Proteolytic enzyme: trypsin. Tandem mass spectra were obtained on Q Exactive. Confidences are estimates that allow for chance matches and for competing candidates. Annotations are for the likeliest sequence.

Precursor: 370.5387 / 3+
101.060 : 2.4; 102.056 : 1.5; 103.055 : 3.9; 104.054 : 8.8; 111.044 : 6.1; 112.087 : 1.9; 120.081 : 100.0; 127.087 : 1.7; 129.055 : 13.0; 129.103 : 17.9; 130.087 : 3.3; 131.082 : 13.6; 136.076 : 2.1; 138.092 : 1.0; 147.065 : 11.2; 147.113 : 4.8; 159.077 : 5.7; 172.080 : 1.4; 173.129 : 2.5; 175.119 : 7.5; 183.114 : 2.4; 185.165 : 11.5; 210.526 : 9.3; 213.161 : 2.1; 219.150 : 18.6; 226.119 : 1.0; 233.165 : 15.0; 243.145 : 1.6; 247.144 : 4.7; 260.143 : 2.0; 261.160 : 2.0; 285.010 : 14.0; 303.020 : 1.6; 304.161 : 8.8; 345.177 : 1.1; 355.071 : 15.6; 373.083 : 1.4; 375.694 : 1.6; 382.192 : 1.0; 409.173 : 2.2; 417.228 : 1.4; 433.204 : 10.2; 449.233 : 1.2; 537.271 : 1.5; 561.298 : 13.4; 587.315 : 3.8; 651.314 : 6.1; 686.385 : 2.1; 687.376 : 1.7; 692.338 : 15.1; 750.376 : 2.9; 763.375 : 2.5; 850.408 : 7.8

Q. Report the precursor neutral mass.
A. Using (m/z − 1.00728) × 3, the mass is 1108.594 Da.

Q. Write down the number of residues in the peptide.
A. Residue count: 9.

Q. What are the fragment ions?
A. y(1) +K (147.113), y(3) +M[+15.9949]D (409.173), y(4) +K (537.271), y(5) +N (651.314), y(6) +V (750.376), y(6)^2 (375.694), y(7)^2 +F (449.233), b(2) +IV (213.161), y(1)-18 (129.103), y(1)-17 (130.087), y(3)-64 (345.177), y(5)-64 (587.315), y(6)-64 (686.385), y(7)-64^2 (417.228), a(2) (185.165), imm M (104.054), imm F (120.081)

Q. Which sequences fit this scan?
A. {"IVFVNKM[+15.9949]DK": "99%"}

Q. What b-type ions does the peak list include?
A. b2.

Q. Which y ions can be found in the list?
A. y1, y3, y4, y5, y6 and y7.

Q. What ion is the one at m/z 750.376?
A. The peak at m/z 750.376 is y(6): the last 6 residues (VNKMDK), charge 1+.

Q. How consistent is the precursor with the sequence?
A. theoretical_mz=370.5390; error=-0.7 ppm.